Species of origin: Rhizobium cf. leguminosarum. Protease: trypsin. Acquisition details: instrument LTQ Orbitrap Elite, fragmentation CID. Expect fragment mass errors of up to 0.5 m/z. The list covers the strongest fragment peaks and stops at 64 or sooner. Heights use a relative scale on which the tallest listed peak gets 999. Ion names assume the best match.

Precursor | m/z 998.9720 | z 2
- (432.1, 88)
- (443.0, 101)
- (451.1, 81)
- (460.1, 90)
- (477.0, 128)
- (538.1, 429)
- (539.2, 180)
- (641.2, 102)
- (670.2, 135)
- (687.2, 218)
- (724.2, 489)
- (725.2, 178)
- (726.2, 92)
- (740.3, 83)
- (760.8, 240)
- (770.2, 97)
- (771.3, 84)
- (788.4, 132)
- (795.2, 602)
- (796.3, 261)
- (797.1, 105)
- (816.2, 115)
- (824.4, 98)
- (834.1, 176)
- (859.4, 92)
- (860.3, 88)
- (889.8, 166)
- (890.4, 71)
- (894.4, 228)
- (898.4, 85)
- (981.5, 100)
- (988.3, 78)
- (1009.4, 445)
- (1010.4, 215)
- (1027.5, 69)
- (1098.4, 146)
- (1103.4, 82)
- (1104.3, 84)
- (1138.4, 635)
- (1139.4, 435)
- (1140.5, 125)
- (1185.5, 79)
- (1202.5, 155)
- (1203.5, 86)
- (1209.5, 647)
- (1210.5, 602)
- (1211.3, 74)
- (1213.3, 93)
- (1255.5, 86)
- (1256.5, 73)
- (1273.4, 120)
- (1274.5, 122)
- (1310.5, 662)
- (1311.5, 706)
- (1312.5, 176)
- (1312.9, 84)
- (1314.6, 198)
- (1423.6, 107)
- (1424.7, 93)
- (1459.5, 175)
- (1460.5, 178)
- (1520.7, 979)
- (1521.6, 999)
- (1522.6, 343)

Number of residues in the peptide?
The peptide has 18 residues.

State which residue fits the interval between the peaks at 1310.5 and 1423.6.
The interval measures 113.1 and matches leucine or isoleucine (L/I), residue mass 113.1.

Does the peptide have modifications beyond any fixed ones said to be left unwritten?
The answer is no.

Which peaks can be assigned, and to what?
451.1  y3
460.1  b5-NH3
477.0  b5
538.1  y4
539.2  y4 iso1
670.2  b7-NH3
687.2  b7
724.2  y5
725.2  y5 iso1
760.8  y13++
770.2  b8-H2O
788.4  b8
795.2  y6
796.3  y6 iso1
859.4  b9
889.8  y16++
894.4  y7
988.3  b10
1009.4  y8
1010.4  y8 iso1
1103.4  b11
1138.4  y9
1139.4  y9 iso1
1185.5  b12-NH3
1202.5  b12
1203.5  b12 iso1
1209.5  y10
1210.5  y10 iso1
1255.5  b13-H2O
1273.4  b13
1310.5  y11
1423.6  y12
1424.7  y12 iso1
1459.5  b14
1460.5  b14 iso1
1520.7  y13
1521.6  y13 iso1

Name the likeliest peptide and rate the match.
FASGNPITAEDVAWSFER
Estimated confidence: 0.99

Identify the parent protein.
ABC transporter substrate-binding protein (A4U53_34440, A0A179BBV8, Rhizobium leguminosarum), residues 109 to 126 (shared; other genes: 14).

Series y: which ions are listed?
y3, y4, y5, y6, y7, y8, y9, y10, y11, y12, y13 and y16.

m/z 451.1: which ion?
The peak at m/z 451.1 is the ion y3, which here means the last 3 residues (FER), charge 1+.